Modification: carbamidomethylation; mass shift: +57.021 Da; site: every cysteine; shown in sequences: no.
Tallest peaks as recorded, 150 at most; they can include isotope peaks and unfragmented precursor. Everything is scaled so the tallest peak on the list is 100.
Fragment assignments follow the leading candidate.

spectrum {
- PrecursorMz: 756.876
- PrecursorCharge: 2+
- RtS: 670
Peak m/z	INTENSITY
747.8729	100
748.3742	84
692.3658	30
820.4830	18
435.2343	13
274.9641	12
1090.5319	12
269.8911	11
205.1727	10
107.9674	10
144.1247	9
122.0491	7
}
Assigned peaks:
435.2343: y3
692.3658: y5
747.8729: p-H2O++
748.3742: p-H2O++ M+1
820.4830: y6
Interpretation: EPEEAHKEKPYR, high, 90%
Modified residues: none
Chemical formula: C66H101N19O22
Calculated mass: 1511.7369 Da
Share of listed intensity explained: 77%
Cleavages seen: 3 of 11
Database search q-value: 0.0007
Precursor neutral mass: 1511.737 Da
Order taken from the database: E1-H6, E8-K9, P10-R12

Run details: The sample derives from Homo sapiens. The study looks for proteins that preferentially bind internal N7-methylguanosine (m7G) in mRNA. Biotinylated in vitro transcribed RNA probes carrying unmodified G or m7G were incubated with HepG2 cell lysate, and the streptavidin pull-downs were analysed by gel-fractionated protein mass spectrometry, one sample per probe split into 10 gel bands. Streptavidin bead pull-downs eluted in LDS buffer, short SDS-PAGE cut into 10 bands, in-gel trypsin digestion; nanoLC-MS/MS (NanoAcquity, Luna C18) on Orbitrap Fusion Lumos, data-dependent acquisition. Experimental condition: strain: HepG2; material: cell lysate; extract: biotinylated RNA probe streptavidin pull-down; fraction: gel band 04. The digestion used trypsin. The instrument was Orbitrap Fusion Lumos.